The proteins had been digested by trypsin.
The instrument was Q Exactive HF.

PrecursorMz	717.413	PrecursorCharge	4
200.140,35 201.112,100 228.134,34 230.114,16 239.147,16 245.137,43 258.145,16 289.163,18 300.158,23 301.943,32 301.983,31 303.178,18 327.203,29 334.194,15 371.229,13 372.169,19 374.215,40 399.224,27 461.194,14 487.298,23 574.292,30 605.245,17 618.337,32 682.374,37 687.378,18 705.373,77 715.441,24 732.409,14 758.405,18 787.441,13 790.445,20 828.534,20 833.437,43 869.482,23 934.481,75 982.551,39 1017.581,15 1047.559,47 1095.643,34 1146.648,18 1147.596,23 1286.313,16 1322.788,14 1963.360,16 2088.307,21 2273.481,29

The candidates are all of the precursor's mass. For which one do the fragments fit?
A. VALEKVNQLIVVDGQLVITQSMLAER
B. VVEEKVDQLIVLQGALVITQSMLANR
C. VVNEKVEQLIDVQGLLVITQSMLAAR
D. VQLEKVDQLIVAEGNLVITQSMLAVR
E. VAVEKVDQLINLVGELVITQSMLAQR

Candidate E.

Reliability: 0.90
Fragment annotation: 705.37: y6; 934.48: y8; 1047.56: y9; 833.44: y7; 374.22: y3; 982.55: b9; 200.14: int. IN-CO; 228.13: int. IN; 1095.64: b10; 618.34: y5; 327.20: int. NLV; 399.22: b4; 869.48: b8; 487.30: y4; 300.16: int. AVE; 1146.65: y10; 303.18: y2; 258.15: int. EK; 230.11: int. TQ; 1017.58: b19++; 1322.79: b12; 371.23: a4